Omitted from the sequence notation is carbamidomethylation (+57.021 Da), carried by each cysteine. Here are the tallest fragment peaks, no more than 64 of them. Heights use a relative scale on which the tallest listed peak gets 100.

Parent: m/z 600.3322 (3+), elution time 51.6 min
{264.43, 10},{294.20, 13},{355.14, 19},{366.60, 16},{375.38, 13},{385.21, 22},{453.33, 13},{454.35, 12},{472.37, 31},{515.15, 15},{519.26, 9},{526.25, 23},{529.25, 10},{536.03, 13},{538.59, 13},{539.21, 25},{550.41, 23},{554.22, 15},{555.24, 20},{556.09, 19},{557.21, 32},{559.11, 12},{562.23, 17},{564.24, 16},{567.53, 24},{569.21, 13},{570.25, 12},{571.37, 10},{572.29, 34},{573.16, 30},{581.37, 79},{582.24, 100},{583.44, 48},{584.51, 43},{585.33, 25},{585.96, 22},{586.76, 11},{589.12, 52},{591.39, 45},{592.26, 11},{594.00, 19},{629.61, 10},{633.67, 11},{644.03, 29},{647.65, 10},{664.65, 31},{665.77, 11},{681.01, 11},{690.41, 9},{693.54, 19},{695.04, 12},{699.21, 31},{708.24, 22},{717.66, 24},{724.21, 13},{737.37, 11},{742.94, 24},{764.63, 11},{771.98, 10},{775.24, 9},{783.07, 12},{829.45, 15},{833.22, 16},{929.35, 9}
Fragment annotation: 572.29 b10++, 472.37 y4, 664.65 b12++, 385.21 y3, 783.07 y14++, 764.63 b14++, 647.65 y12++
Likeliest peptide: AYRDQPLGELALSIPR, probability 0.99
Modifications: none | Explained intensity: 11% | Bonds covered: 6 of 15 | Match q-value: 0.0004

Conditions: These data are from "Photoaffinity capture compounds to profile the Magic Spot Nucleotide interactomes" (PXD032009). Species in the dataset: Escherichia coli and Salmonella enterica subsp. enterica serovar Typhimurium. For digestion, trypsin was used. Expect fragment mass errors of up to 0.5 m/z.